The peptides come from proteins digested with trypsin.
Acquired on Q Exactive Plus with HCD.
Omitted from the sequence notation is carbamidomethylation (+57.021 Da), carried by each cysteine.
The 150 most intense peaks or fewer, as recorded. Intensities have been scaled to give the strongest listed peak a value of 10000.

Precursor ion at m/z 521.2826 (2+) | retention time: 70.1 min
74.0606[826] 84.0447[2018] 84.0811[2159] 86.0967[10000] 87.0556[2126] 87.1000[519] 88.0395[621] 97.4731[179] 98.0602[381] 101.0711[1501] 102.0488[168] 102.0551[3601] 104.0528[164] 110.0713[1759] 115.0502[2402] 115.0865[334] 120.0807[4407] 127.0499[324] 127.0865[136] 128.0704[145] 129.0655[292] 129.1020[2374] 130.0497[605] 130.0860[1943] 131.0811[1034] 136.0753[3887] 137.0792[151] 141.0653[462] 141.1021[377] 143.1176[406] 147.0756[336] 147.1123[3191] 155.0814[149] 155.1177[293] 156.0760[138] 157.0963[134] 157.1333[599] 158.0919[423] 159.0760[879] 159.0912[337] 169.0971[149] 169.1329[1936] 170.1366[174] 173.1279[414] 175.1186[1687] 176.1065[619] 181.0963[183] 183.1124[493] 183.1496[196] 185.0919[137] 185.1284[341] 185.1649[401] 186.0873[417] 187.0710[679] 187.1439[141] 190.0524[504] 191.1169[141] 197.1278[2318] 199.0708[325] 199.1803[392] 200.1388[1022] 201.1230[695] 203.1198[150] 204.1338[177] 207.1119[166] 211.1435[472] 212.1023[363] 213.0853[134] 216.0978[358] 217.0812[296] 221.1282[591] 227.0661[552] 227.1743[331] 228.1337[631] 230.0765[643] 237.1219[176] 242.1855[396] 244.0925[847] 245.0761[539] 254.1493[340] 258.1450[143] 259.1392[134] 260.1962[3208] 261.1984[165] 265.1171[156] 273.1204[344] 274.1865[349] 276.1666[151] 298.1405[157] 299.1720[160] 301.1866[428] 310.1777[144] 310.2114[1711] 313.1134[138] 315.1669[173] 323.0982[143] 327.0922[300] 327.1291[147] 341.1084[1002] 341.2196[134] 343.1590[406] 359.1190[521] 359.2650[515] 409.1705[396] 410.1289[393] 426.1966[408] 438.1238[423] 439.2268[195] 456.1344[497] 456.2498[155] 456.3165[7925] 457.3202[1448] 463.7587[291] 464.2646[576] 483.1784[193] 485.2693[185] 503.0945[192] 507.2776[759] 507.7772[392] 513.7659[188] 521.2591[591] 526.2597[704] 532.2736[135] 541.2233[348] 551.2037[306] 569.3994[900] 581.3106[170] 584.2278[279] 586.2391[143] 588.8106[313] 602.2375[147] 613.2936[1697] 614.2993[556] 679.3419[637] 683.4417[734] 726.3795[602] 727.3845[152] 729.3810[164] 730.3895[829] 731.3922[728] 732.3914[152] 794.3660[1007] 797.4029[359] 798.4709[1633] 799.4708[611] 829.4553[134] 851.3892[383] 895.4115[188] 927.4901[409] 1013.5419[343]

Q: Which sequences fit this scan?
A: GGQ[Deamidated]DNIPVLK (prob. 98%)

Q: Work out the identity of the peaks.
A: [(86.0967, "immonium L/I"), (456.3165, "y4"), (260.1962, "y2"), (147.1123, "y1"), (115.0502, "b2"), (129.1020, "y1-H2O"), (84.0811, "immonium K-NH3"), (87.0556, "a2"), (130.0860, "y1-NH3"), (310.2114, "int IPV"), (798.4709, "y7"), (457.3202, "y4 M+1"), (341.1084, "b4-H2O"), (569.3994, "y5"), (244.0925, "b3"), (683.4417, "y6"), (88.0395, "immonium D"), (799.4708, "y7 M+1"), (464.2646, "y8 2+"), (227.0661, "b3-NH3"), (359.1190, "b4"), (87.1000, "immonium L/I M+1"), (359.2650, "y3"), (456.1344, "b5-NH3"), (343.1590, "int DNI"), (242.1855, "y2-H2O"), (216.0978, "a3"), (261.1984, "y2 M+1")]

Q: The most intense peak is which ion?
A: The peak at m/z 86.0967 is assigned to immonium L/I, which represents the immonium ion of leucine or isoleucine.

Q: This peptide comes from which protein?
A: Sodium/potassium-transporting ATPase subunit alpha-3 (Atp1a3, Q6PIC6), residues 425 to 434.

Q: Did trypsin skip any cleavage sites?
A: No missed sites.